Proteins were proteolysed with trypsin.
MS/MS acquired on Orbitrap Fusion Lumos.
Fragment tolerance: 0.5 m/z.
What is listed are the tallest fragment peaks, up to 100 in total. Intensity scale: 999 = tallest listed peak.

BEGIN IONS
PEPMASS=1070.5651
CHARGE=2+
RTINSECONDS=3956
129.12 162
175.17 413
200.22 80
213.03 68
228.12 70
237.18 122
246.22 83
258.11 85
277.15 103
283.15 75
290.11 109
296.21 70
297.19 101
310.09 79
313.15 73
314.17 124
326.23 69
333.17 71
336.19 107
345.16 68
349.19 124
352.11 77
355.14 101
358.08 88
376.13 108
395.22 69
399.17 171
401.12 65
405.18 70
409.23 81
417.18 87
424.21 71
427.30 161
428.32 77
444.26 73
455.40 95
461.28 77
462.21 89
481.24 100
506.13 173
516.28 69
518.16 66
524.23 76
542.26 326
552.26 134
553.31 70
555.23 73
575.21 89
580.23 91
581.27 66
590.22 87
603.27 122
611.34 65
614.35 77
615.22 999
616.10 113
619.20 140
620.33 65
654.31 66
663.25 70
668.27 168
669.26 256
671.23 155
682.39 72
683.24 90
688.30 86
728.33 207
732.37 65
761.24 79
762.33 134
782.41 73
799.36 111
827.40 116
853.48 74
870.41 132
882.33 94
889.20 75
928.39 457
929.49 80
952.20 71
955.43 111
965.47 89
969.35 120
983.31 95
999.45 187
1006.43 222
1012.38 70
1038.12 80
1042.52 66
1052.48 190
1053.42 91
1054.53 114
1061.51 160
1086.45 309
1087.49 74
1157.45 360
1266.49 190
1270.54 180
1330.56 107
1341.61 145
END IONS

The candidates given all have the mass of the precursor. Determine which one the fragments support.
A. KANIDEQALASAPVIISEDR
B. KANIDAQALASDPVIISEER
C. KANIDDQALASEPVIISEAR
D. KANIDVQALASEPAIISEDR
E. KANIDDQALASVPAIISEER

Option: A; peptide: KANIDEQALASAPVIISEDR.

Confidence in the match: 99%
Matched peaks: {"175.17": "y1", "290.11": "y2", "296.21": "b3-H2O", "314.17": "b3", "399.17": "a4", "401.12": "y3-H2O", "409.23": "b4-H2O", "427.30": "b4", "506.13": "y4", "524.23": "b5-H2O", "542.26": "b5", "619.20": "y5", "620.33": "y5 13C", "654.31": "b6-NH3", "671.23": "b6", "732.37": "y6", "782.41": "b7-NH3", "799.36": "b7", "870.41": "b8", "928.39": "y8", "929.49": "y8 13C", "955.43": "a9", "965.47": "b9-H2O", "999.45": "y9", "1006.43": "y19^2", "1054.53": "b10", "1061.51": "precursor-H2O^2", "1086.45": "y10", "1087.49": "y10 13C", "1157.45": "y11", "1270.54": "y12", "1341.61": "y13"}